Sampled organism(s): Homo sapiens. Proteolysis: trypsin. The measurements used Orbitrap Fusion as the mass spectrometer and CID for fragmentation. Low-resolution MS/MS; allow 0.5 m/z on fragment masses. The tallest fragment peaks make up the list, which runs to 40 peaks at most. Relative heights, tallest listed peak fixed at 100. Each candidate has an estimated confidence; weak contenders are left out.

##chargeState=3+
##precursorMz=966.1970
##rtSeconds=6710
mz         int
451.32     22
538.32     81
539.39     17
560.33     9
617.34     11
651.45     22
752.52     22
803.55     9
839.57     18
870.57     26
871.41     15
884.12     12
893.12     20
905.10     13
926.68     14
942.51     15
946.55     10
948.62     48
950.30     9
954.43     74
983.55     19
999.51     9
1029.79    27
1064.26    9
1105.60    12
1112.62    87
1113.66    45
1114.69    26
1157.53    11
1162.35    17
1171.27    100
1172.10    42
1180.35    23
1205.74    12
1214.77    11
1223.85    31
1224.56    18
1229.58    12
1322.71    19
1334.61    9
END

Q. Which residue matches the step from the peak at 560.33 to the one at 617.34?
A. That is a gap of 57.01, so it matches glycine (G) (residue mass 57.02).

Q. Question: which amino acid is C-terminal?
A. Lysine, K.

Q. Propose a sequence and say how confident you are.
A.
1) [+304.2071]-GPTGPPSTLPLSTQTSSGSSTLSK[+304.2071]: 0.99

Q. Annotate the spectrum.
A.
- y1, 451.32
- y2, 538.32
- y2 13C, 539.39
- b3, 560.33
- b4, 617.34
- y3, 651.45
- y4, 752.52
- y5, 839.57
- b15^2, 870.57
- y15-18^2, 884.12
- y15^2, 893.12
- b16-18^2, 905.10
- y6, 926.68
- b17-18^2, 948.62
- y7, 983.55
- b8, 999.51
- b19^2, 1029.79
- b20-18^2, 1064.26
- b9, 1112.62
- b9 13C, 1113.66
- y9, 1157.53
- b22-18^2, 1171.27
- b22^2, 1180.35
- b23-18^2, 1214.77
- b23^2, 1223.85
- b11, 1322.71

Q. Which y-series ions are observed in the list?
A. y1, y2, y3, y4, y5, y6, y7, y9 and y15.

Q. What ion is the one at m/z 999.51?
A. That's b8 at m/z 999.51, in other words the first 8 residues (GPTGPPST), charge 1+.

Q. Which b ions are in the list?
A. b3, b4, b8, b9, b11, b15, b19, b22 and b23.